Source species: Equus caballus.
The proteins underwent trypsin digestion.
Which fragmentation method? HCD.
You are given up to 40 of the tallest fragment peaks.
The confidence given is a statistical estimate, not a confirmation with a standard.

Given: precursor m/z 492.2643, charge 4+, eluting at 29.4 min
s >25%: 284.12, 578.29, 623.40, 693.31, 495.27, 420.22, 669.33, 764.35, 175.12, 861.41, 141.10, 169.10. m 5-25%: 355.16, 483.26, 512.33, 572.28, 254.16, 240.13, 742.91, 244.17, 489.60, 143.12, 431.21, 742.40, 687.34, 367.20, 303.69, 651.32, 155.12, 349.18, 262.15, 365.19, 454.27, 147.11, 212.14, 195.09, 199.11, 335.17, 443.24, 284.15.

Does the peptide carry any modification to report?
No, none to report.

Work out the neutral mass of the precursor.
Using (m/z − 1.00728) × 4, the mass is 1965.028 Da.

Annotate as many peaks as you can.
y1 = 175.12, internal APA = 240.13, y2 = 262.15, internal PAD = 284.12, y3 = 349.18, internal APAD = 355.16, y4 = 420.22, y9²⁺ = 431.21, b5 = 483.26, y14³⁺ = 495.27, y6 = 578.29, y7 = 693.31, y14²⁺ = 742.40, y14²⁺ 13C = 742.91, y8 = 764.35, y9 = 861.41

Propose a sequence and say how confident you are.
KAPADPRLQKPADSAASSR
Match confidence: good
Competing matches: nothing close